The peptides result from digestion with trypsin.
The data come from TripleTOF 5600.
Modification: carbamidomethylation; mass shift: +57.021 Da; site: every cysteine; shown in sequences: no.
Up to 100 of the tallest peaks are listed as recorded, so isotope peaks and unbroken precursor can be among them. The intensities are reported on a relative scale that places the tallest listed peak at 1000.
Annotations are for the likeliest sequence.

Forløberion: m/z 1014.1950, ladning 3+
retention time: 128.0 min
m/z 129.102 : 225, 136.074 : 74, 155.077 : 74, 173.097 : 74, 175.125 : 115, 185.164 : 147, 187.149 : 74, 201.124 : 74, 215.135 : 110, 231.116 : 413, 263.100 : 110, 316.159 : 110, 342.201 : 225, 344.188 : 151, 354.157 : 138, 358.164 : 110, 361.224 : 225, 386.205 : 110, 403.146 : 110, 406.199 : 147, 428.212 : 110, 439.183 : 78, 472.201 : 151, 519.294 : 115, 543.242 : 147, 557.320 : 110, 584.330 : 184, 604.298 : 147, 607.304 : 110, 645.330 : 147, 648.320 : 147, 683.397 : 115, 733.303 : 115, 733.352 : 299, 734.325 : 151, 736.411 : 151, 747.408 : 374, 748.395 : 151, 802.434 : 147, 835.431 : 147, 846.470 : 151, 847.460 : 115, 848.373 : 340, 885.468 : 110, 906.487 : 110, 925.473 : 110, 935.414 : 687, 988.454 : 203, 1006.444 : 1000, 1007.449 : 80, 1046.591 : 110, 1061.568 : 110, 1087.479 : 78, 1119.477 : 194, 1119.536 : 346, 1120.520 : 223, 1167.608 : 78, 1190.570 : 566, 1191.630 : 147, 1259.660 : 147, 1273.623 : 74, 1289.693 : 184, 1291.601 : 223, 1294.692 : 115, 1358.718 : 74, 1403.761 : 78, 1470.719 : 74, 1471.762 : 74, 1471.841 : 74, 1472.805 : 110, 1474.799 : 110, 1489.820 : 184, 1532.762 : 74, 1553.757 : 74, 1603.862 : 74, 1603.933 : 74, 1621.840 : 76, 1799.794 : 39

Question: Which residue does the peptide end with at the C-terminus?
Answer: Arginine, i.e. R.

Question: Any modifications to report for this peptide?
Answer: None to report.

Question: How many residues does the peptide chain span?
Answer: Its length is 27 residues.

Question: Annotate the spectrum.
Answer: 361.224 y3 +SVR, 604.298 y5 +QD, 733.352 y6 +E, 848.373 y7 +D, 935.414 y8 +S, 1006.444 y9 +A, 1119.536 y10 +L, 1190.570 y11 +A, 1291.601 y12 +T, 342.201 b3 +VLE, 584.330 b5 +LE, 846.470 b7 +YV, 1061.568 b9 +KS, 1289.693 b11 +DI, 1489.820 b13 +IS, 344.188 y3-NH3, 988.454 y9-H2O, 1273.623 y12-H2O, 1472.805 b13-NH3, 736.411 b13-H2O++, 185.164 a2, 201.124 internal IS, 403.146 internal ASDE, 406.199 internal LEY, 136.074 Imm-Y, 1007.449 y9 iso1

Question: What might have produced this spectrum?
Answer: VLELEYVKSDIISLFTALASDEQDSVR (0.98)

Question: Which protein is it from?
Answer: Protein phosphatase 2, regulatory subunit A, beta a (A0A8C2E5J5), residues 207 to 233 (other genes whose proteins hold it: 7).